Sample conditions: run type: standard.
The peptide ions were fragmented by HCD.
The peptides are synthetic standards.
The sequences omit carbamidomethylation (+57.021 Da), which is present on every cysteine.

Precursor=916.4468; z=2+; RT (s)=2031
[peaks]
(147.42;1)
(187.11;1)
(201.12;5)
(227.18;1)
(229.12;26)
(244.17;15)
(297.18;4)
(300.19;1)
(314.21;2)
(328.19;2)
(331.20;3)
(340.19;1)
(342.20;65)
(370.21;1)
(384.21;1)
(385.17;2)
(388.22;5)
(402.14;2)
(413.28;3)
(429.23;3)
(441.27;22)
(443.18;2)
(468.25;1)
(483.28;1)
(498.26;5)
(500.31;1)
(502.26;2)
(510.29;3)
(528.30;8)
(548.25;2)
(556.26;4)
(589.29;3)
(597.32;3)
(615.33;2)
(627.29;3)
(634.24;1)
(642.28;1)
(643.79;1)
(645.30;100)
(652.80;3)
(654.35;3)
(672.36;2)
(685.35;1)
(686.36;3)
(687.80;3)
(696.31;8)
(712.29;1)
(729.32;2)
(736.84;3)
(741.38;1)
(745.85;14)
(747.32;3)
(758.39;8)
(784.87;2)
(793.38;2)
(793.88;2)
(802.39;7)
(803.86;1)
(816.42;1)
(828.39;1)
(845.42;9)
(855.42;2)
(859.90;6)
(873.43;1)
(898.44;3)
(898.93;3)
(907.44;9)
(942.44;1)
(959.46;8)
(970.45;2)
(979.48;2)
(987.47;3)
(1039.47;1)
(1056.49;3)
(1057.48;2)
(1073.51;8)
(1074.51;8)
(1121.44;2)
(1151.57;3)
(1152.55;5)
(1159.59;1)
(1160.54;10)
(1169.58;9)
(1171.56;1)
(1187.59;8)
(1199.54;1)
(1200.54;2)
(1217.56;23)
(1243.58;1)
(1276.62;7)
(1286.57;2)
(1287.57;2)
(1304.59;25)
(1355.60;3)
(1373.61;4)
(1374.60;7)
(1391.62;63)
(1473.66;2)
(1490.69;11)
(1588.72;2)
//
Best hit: DLLVSSGSNNSLPCGSPK (0.99)
Modified residues: only the fixed ones
Formula: C75H126N22O29S
Monoisotopic mass: 1830.8782 Da
Marked peaks:
187.11: int(VS)
201.12: a2
227.18: int(LL)
229.12: b2
244.17: y2
300.19: int(LVS)
314.21: a3
331.20: y3
342.20: b3
370.21: y4-H2O
388.22: y4
402.14: int(PCGS)
413.28: a4
441.27: b4
500.31: a5
510.29: b5-H2O
528.30: b5
548.25: y5
597.32: b6-H2O
615.33: b6
627.29: y6-H2O
643.79: y13-H2O++
645.30: y6
652.80: y13++
654.35: b7-H2O
672.36: b7
687.80: y14-NH3++
696.31: y14++
736.84: y15-H2O++
741.38: b8-H2O
745.85: y15++
758.39: y7
793.38: y16-H2O++
793.88: y16-NH3++
802.39: y16++
828.39: y8-NH3
845.42: y8
855.42: b9-H2O
873.43: b9
907.44: prec-H2O++
959.46: y9
970.45: b10-NH3
987.47: b10
1056.49: b11-H2O
1057.48: b11-NH3
1073.51: y10
1074.51: b11
1159.59: a12
1160.54: y11
1169.58: b12-H2O
1187.59: b12
1199.54: y12-H2O
1200.54: y12-NH3
1217.56: y12
1286.57: y13-H2O
1287.57: y13-NH3
1304.59: y13
1373.61: y14-H2O
1374.60: y14-NH3
1391.62: y14
1473.66: y15-NH3
1490.69: y15
1588.72: b16